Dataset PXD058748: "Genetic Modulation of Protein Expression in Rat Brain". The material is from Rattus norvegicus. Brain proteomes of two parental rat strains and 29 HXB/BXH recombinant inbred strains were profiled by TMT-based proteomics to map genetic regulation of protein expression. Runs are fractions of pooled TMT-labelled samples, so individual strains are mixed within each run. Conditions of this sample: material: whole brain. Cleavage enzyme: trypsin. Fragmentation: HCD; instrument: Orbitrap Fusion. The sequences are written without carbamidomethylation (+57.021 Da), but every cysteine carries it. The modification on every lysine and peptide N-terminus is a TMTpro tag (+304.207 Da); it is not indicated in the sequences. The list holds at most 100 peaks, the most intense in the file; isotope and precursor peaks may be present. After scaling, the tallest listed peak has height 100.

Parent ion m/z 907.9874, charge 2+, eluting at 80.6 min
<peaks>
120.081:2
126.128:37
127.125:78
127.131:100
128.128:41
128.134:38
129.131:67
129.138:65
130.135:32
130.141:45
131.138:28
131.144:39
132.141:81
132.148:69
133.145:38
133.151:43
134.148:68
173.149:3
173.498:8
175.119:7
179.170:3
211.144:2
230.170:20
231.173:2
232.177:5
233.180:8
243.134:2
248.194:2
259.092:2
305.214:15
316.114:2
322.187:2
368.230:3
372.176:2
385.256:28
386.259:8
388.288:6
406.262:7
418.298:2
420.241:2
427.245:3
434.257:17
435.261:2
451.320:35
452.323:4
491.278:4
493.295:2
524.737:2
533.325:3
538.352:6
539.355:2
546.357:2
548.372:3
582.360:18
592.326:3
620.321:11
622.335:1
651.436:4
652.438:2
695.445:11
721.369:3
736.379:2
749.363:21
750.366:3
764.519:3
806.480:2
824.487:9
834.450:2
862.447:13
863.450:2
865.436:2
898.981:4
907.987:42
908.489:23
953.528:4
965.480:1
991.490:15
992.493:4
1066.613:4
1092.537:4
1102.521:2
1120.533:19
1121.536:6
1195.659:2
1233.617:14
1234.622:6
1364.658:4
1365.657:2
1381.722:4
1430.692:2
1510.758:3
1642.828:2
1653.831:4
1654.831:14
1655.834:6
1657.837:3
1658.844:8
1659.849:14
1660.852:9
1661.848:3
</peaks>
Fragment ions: y(1) +K 451.320 | y(2) +M 582.360 | y(3) +L 695.445 | y(4) +E 824.487 | y(5) +E 953.528 | y(6) +L 1066.613 | y(7) +E 1195.659 | y(9) +GE 1381.722 | b(1) +E 434.257 | b(2) +G 491.278 | b(3) +E 620.321 | b(4) +E 749.363 | b(5) +L 862.447 | b(6) +E 991.490 | b(7) +E 1120.533 | b(8) +L 1233.617 | b(9) +M 1364.658 | y(4)-H2O 806.480 | b(7)-H2O 1102.521 | a(1) 406.262 | a(3) 592.326 | a(4) 721.369 | a(5) 834.450 | a(7) 1092.537 | precursor-H2O^2+ 898.981 | precursor^2+ 907.987 | int EL 243.134 | int EE 259.092 | int GEE 316.114 | int EEL 372.176 | tag ion 305.214 | reporter 126.128 | reporter 127.125 | reporter 127.131 | reporter 128.128 | reporter 128.134 | reporter 129.131 | reporter 129.138 | reporter 130.135 | reporter 130.141 | reporter 131.138 | reporter 131.144 | reporter 132.141 | reporter 132.148 | reporter 133.145 | reporter 133.151 | reporter 134.148 | b(1) M+1 435.261 | y(1) M+1 452.323 | b(4) M+1 750.366 | b(5) M+1 863.450 | precursor^2+ M+1 908.489 | b(6) M+1 992.493 | b(7) M+1 1121.536 | b(8) M+1 1234.622 | b(9) M+1 1365.657
Suggested sequence: EGEELEELMK (confident, 99%)
Modifications: only the fixed ones | Precursor error: -1.4 ppm | Explained intensity: 85% | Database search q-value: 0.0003 | Species: Rattus norvegicus | Neutral mass: 1813.960 Da